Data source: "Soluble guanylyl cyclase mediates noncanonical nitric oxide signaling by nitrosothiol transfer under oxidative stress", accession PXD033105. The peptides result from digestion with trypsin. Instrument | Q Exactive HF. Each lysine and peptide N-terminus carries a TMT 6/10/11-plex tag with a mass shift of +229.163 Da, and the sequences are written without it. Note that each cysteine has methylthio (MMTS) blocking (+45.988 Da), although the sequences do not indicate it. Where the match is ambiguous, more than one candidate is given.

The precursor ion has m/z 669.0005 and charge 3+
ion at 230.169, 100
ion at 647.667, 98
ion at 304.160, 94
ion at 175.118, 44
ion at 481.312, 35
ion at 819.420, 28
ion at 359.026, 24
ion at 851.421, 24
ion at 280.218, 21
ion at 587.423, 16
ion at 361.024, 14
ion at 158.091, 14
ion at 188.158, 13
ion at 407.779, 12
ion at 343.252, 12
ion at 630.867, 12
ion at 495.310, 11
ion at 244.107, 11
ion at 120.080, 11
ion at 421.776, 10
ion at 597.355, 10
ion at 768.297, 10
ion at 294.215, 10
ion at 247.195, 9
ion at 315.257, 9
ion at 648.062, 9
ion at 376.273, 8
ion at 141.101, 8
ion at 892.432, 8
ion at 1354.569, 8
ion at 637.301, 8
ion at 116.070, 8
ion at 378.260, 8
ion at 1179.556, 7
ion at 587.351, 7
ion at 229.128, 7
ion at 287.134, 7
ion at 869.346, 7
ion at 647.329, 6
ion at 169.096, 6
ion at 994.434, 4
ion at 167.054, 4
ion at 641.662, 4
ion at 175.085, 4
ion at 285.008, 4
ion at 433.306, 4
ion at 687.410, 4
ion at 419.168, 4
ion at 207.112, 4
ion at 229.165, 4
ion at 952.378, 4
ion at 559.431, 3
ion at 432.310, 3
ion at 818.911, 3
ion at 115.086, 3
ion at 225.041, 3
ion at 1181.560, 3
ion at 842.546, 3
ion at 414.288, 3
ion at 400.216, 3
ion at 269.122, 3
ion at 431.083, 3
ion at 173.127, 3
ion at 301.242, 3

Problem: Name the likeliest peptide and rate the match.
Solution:
* KPASFM[Oxidation]TSICDER [high]

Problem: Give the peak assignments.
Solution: 230.169 -> cleaved tag | 647.667 -> prec-CH4SO+++ | 304.160 -> y2 | 175.118 -> y1 | 851.421 -> b11++ | 587.423 -> b1 | 158.091 -> y1-NH3 | 495.310 -> b5++ | 120.080 -> imm(F) | 421.776 -> b4++ | 768.297 -> y6 | 294.215 -> b1++ | 1354.569 -> y12-CH4SO | 378.260 -> b3++ | 287.134 -> y2-NH3 | 869.346 -> y7 | 952.378 -> y8-CH4SO | 559.431 -> a1 | 842.546 -> b4

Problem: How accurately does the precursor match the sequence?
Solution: Theoretical m/z 669.0034; mass error -4.4 ppm.